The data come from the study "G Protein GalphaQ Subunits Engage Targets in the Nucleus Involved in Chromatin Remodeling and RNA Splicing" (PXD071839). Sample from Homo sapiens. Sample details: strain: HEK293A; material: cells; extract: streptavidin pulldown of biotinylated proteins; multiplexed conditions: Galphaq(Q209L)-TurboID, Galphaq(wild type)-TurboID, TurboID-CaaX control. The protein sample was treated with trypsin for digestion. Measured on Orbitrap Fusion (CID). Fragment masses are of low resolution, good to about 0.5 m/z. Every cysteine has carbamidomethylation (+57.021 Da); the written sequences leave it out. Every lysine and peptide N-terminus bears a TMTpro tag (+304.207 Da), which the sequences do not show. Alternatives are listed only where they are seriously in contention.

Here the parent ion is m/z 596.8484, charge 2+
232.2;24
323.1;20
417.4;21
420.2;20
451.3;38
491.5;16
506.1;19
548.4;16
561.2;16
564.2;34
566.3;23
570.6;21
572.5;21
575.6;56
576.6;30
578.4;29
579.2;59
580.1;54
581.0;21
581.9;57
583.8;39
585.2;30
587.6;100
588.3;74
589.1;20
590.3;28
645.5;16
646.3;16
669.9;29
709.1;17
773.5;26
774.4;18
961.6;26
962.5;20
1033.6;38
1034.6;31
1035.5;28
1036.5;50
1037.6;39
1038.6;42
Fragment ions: y7 at 773.5, b1 +D at 420.2, b3 +LI at 646.3, precursor-H2O++ at 587.6
Proposed sequence: DLILGSDR (weak)
Precursor neutral mass: 1191.682 Da